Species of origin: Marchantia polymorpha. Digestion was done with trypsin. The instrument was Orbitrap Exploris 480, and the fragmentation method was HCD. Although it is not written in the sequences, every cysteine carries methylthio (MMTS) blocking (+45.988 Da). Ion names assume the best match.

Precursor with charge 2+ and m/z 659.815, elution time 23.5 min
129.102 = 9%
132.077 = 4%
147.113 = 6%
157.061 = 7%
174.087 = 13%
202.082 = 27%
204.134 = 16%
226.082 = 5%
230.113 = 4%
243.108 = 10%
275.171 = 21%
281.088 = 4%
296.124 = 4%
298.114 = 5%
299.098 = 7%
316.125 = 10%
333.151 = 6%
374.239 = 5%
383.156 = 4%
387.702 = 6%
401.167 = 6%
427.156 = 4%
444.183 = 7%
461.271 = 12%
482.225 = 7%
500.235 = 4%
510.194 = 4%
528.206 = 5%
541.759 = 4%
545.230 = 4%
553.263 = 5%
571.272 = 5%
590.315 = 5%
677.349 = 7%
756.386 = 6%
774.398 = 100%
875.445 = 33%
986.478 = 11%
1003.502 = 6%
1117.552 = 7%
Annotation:
147.113,y1 +K
204.134,y2 +G
275.171,y3 +A
374.239,y4 +V
461.271,y5 +S
590.315,y6 +E
677.349,y7 +S
774.398,y8 +P
387.702,y8 2+
875.445,y9 +T
1003.502,y10 +Q
1117.552,y11 +N
202.082,b2 +NS
316.125,b3 +N
444.183,b4 +Q
545.230,b5 +T
129.102,y1-H2O
756.386,y8-H2O
986.478,y10-NH3
298.114,b3-H2O
299.098,b3-NH3
427.156,b4-NH3
528.206,b5-NH3
174.087,a2
230.113,internal QT
243.108,internal NQ
401.167,internal PSES
500.235,internal PSESV
571.272,internal PSESVA
Possible sequences:
1. NSNQTPSESVAGK 0.99
Formula: C52H87N17O23; Bonds covered: 11 of 12; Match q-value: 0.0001; From protein: RRM domain-containing protein (AXG93_424s1030, A0A176WBG2); Position in protein: 602-614; Order taken from the database: N1-S2